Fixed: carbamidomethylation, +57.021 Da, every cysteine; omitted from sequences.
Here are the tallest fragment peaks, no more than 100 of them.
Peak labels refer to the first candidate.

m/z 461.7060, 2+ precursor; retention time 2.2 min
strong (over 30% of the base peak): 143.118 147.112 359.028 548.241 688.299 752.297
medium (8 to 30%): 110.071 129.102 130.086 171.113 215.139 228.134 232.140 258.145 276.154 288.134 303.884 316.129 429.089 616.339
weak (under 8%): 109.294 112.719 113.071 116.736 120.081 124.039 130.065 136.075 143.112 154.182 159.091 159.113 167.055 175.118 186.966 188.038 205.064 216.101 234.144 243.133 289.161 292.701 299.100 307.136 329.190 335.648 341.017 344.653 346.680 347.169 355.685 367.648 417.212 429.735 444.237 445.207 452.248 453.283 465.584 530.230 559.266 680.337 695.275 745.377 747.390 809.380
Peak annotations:
m/z 143.118: a2
m/z 171.113: b2
m/z 175.118: y1
m/z 228.134: b3
m/z 232.140: y2
m/z 347.169: y3
m/z 367.648: y7-H2O^2
m/z 530.230: y5-H2O
m/z 548.241: y5
m/z 688.299: y7-CH4SO
m/z 695.275: y6
m/z 752.297: y7
Call: AVGM[Oxidation]SNDGR
Est. probability: 99%
Other candidates: -
Chemical formula: C34H59N13O15S | Calculated monoisotopic mass: 921.3974 Da | Matched intensity: 45% | From protein: Serine/threonine-protein kinase WNK1 (WNK1, Q9H4A3) | Protein positions: 211-219 | Taxon: Homo sapiens | Neutral mass: 921.397 Da | Residues the ladder does not order: A1-V2, S5-N6

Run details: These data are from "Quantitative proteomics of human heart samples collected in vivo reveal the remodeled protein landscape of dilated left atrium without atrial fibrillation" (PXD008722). The sample originates from Homo sapiens. The sample: material: right atrium biopsy; clinical group: mitral valve regurgitation; fraction: 9. Proteins were cut into peptides with trypsin. Fragmentation: HCD; instrument: Q Exactive.